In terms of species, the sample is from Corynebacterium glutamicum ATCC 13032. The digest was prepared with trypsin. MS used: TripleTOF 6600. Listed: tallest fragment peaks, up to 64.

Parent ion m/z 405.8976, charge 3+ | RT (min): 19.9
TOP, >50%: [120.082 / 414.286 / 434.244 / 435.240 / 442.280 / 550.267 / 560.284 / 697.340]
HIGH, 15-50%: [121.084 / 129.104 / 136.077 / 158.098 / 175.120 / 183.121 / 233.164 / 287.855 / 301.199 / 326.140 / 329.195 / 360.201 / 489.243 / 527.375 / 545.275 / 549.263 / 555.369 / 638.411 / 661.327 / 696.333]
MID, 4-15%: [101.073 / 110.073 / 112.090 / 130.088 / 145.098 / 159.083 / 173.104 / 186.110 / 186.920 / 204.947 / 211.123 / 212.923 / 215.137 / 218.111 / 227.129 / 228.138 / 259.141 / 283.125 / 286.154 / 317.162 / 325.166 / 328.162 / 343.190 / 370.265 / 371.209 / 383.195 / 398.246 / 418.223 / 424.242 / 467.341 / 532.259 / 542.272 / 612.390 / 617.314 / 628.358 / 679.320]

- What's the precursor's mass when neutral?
  Neutral mass: 1214.671 Da; formula: (m/z − 1.00728) × 3.

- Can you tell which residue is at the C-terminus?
  Arginine (R)

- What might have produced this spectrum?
  RATILTAEGQR, probability 99%

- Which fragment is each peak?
  immonium Q = 101.073; y1 = 175.120; b2-NH3 = 211.123; y2-NH3 = 286.154; a3 = 301.199; b3 = 329.195; y3 = 360.201; a4 = 414.286; y8-H2O++ = 435.240; b4 = 442.280; y4 = 489.243; y5-H2O = 542.272; b5 = 555.369; y5 = 560.284; b6-H2O = 638.411; y6 = 661.327